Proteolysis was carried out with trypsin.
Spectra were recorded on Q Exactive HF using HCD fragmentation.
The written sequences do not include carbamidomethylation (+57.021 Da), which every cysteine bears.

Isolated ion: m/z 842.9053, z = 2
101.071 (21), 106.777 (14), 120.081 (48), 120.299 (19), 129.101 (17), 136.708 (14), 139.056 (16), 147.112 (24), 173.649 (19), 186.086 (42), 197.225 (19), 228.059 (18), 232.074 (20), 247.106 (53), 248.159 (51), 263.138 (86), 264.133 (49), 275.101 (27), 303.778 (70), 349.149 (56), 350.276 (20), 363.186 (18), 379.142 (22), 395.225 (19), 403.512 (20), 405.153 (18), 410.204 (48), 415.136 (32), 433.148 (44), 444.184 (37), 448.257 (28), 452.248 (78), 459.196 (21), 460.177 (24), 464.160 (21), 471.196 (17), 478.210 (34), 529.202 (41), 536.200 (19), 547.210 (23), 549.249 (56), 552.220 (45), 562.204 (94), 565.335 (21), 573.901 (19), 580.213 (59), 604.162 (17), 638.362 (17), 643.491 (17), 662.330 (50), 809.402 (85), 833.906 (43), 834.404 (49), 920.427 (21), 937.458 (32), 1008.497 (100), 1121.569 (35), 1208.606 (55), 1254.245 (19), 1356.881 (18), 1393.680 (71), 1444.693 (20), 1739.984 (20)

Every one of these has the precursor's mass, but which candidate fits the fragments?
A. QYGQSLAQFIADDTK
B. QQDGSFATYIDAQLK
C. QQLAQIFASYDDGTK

Which one? A, QYGQSLAQFIADDTK. Count of matched b and y ions: 13 for A, 1 for B and 2 for C.

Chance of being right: 0.90
Fragment ions: 1008.497 = y9 | 809.402 = y7 | 1393.680 = y13 | 349.149 = b3 | 549.249 = y5 | 1208.606 = y11 | 248.159 = y2 | 662.330 = y6 | 834.404 = prec-17^2+ | 264.133 = a2 | 120.081 = imm(F) | 833.906 = prec-18^2+ | 186.086 = internal-GQ | 1121.569 = y10 | 478.210 = y4 | 937.458 = y8 | 275.101 = b2-17 | 147.112 = y1 | 460.177 = b4-17 | 547.210 = b5-17 | 920.427 = y8-17 | 101.071 = a1 | 459.196 = b4-18 | 363.186 = y3 | 129.101 = y1-18